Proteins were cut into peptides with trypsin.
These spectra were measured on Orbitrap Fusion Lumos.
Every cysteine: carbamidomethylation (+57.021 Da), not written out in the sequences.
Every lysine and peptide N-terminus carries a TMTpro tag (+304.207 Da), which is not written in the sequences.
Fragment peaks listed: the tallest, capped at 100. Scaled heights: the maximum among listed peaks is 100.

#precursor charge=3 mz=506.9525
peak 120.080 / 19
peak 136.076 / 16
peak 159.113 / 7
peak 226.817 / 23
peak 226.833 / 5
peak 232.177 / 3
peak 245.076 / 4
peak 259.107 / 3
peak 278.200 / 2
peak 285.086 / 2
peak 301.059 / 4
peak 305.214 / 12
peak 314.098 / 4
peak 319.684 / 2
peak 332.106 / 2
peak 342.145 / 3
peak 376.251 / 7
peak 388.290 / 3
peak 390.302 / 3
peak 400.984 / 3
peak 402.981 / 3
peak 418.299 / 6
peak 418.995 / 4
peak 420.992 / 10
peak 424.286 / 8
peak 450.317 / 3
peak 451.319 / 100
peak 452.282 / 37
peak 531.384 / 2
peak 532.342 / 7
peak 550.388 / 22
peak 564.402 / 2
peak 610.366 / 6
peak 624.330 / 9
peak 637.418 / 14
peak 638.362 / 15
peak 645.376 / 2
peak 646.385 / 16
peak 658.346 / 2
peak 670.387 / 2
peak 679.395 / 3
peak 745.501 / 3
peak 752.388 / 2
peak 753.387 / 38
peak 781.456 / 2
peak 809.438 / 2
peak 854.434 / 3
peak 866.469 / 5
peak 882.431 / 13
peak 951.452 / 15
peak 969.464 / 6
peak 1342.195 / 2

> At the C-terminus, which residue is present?
Lysine, i.e. K.

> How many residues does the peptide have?
7 residues long.

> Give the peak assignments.
451.319 y(1) +K, 550.388 y(2) +V, 637.418 y(3) +S, 452.282 b(1) +F, 638.362 b(2) +W, 753.387 b(3) +D, 882.431 b(4) +E, 969.464 b(5) +S, 951.452 b(5)-H2O, 424.286 a(1), 610.366 a(2), 854.434 a(4), 245.076 int(DE), 314.098 int(DES-H2O), 332.106 int(DES), 120.080 F immonium, 305.214 cleaved tag

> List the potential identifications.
{"FWDESVK": "almost certain"}

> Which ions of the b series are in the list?
b1, b2, b3, b4 and b5.

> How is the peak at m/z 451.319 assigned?
m/z 451.319 is assigned as y(1), that is, the last residue (K), charge 1+.

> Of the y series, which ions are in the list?
y1, y2 and y3.

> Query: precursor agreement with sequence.
Since the calculated m/z is 506.9531, the error works out to -1.2 ppm.